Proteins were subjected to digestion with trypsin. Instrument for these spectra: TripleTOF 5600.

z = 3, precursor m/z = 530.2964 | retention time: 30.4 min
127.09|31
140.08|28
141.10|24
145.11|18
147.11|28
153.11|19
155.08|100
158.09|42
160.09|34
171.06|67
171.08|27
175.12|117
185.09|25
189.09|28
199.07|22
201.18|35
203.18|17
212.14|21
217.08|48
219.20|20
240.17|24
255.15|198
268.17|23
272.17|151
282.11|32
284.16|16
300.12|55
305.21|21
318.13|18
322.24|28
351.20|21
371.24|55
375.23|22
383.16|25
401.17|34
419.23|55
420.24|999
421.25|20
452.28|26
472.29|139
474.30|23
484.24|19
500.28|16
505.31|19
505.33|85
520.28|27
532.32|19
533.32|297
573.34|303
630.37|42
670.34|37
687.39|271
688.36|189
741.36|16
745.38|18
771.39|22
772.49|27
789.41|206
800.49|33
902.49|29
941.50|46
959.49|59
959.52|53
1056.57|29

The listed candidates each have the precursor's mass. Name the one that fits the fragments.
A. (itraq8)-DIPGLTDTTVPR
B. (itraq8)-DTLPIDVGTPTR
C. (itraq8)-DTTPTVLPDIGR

Answer: A ((itraq8)-DIPGLTDTTVPR). How many b and y ions match? 15 for A, 4 for B and 2 for C.

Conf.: 0.99
Interpreted peaks: b1 = 420.24 | y5 = 573.34 | b2 = 533.32 | b4 = 687.39 | y7 = 789.41 | y2-17 = 255.15 | y6 = 688.36 | y2 = 272.17 | y4 = 472.29 | y1 = 175.12 | internal PG = 155.08 | a2 = 505.33 | y3 = 371.24 | internal TDT-18 = 300.12 | y9 = 959.52 | internal TD = 217.08 | y9-18 = 941.50 | y1-17 = 158.09 | b3 = 630.37 | y6-18 = 670.34 | b5 = 800.49 | internal PG-28 = 127.09 | y8 = 902.49 | y10 = 1056.57 | internal TD-28 = 189.09 | a5 = 772.49 | y10-17^2 = 520.28 | internal IPG = 268.17 | y7-18 = 771.39 | internal TD-18 = 199.07 | internal PGLTD = 484.24 | internal TDT = 318.13